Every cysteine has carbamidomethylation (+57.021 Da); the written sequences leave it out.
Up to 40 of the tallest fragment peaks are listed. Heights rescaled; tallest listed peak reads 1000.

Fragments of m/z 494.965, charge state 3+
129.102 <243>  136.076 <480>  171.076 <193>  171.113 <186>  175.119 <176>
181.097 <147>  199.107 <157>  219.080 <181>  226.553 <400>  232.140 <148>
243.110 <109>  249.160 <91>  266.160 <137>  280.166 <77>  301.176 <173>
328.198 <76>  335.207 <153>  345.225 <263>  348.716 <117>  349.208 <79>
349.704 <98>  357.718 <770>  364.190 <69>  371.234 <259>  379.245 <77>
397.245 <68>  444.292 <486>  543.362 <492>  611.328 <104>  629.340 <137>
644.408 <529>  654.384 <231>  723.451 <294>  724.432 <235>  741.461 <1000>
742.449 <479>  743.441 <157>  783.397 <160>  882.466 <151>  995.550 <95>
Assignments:
y1 +R: 175.119
y2 +G: 232.140
y3 +L: 345.225
y4 +V: 444.292
y5 +V: 543.362
y6 +T: 644.408
y7 +P: 741.461
y7++: 371.234
b2 +HK: 266.160
b3 +L: 379.245
b5 +SY: 629.340
y3-NH3: 328.198
y7-H2O: 723.451
y7-NH3: 724.432
b5-H2O: 611.328
internal-LG: 171.113
internal-PT-H2O: 181.097
internal-PT: 199.107
internal-PTVV: 397.245
immonium Y: 136.076
Peptide call: HKLSYLPTVVLGR
Confidence: 99%
Matched intensity: 58% | Protein match: 33 kDa chaperonin (hslO, H9U9P6) | Location: 32-44 | Observed mass: 1481.873 Da | Stretches of unproven order: H1-K2, S4-Y5

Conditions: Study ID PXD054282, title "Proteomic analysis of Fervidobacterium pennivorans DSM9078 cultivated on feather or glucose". Origin (species): Fervidobacterium pennivorans DSM 9078. The sample: strain: DSM 9078; genome: CP003260. Proteolysis was carried out with trypsin. Instrument of acquisition: Orbitrap Exploris 480.